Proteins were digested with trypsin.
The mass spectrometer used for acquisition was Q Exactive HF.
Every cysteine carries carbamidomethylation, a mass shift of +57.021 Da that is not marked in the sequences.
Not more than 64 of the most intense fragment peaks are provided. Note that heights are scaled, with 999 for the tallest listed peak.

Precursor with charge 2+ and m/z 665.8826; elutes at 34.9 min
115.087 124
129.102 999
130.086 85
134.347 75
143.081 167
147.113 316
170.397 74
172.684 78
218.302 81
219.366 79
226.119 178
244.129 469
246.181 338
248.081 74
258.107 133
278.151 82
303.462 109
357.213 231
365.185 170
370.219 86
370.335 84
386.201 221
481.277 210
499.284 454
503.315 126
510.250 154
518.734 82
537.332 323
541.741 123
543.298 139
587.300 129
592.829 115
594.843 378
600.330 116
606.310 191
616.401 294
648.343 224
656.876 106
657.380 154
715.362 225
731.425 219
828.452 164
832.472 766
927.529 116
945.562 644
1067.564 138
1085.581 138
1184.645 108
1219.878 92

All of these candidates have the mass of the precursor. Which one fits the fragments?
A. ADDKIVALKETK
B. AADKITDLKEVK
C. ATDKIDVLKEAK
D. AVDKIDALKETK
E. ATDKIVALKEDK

B, sequence AADKITDLKEVK.

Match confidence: confident, 99%
Annotation: 115.087 a2, 129.102 y1-H2O, 130.086 y1-NH3, 143.081 b2, 147.113 y1, 244.129 internal DK, 246.181 y2, 258.107 b3, 357.213 y3-H2O, 386.201 b4, 481.277 b5-H2O, 499.284 b5, 503.315 y4, 537.332 y9^2+, 543.298 b10^2+, 592.829 b11^2+, 594.843 y10^2+, 600.330 b6, 616.401 y5, 656.876 precursor-H2O^2+, 657.380 precursor-H2O^2+ 13C, 715.362 b7, 731.425 y6, 828.452 b8, 832.472 y7, 945.562 y8, 1067.564 b10-H2O, 1085.581 b10, 1184.645 b11